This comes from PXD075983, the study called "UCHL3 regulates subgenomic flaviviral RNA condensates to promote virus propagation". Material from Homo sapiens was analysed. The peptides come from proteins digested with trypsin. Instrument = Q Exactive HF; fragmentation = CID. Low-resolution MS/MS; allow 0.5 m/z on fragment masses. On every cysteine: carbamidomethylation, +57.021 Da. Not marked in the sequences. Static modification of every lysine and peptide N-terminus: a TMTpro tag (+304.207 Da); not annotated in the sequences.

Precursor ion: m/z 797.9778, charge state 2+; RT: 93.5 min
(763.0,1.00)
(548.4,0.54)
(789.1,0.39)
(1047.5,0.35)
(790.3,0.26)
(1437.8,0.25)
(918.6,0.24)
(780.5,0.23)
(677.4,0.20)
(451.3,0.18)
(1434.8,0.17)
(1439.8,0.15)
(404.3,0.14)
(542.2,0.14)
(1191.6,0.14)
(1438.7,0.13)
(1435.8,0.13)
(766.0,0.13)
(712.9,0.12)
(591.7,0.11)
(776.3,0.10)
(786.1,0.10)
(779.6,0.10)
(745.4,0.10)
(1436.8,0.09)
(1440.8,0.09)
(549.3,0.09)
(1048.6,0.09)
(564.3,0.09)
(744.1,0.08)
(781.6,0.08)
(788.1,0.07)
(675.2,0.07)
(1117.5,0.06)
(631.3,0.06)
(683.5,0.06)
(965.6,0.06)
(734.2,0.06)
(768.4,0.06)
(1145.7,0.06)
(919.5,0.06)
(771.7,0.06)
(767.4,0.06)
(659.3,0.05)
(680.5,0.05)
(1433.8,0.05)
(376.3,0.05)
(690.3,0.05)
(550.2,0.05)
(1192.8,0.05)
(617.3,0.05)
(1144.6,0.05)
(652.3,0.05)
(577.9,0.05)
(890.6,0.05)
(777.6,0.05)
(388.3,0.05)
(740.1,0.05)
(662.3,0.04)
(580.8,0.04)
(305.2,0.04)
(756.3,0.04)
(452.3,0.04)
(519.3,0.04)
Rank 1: VCLIQEPK
Reliability: 0.99
Next best: -
Monoisotopic mass: 1593.9409 Da; Error: +0.1 ppm; Cleavages seen: 5 of 7; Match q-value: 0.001; Protein: SURP and G-patch domain-containing protein 2 (SUGP2, Q8IX01); Residues: 969-976; Measured neutral mass: 1593.941 Da; Order not fixed by the main ion series: I4-E6
Peak identities:
(763.0,1.00) = none
(548.4,0.54) = y2
(789.1,0.39) = p-18^2
(1047.5,0.35) = b6
(790.3,0.26) = none
(1437.8,0.25) = none
(918.6,0.24) = y5
(780.5,0.23) = none
(677.4,0.20) = y3 or b3
(451.3,0.18) = y1
(1434.8,0.17) = none
(1439.8,0.15) = none
(404.3,0.14) = b1
(542.2,0.14) = none
(1191.6,0.14) = y7
(1438.7,0.13) = none
(1435.8,0.13) = none
(766.0,0.13) = none
(712.9,0.12) = none
(591.7,0.11) = none
(776.3,0.10) = none
(786.1,0.10) = none
(779.6,0.10) = none
(745.4,0.10) = none
(1436.8,0.09) = none
(1440.8,0.09) = none
(549.3,0.09) = y2 13C
(1048.6,0.09) = b6 13C
(564.3,0.09) = b2
(744.1,0.08) = none
(781.6,0.08) = none
(788.1,0.07) = none
(675.2,0.07) = none
(1117.5,0.06) = none
(631.3,0.06) = none
(683.5,0.06) = none
(965.6,0.06) = none
(734.2,0.06) = none
(768.4,0.06) = none
(1145.7,0.06) = none
(919.5,0.06) = y5 13C
(771.7,0.06) = none
(767.4,0.06) = none
(659.3,0.05) = none
(680.5,0.05) = none
(1433.8,0.05) = none
(376.3,0.05) = a1
(690.3,0.05) = none
(550.2,0.05) = none
(1192.8,0.05) = y7 13C
(617.3,0.05) = none
(1144.6,0.05) = b7
(652.3,0.05) = none
(577.9,0.05) = none
(890.6,0.05) = a5
(777.6,0.05) = none
(388.3,0.05) = none
(740.1,0.05) = none
(662.3,0.04) = none
(580.8,0.04) = none
(305.2,0.04) = none
(756.3,0.04) = none
(452.3,0.04) = y1 13C
(519.3,0.04) = none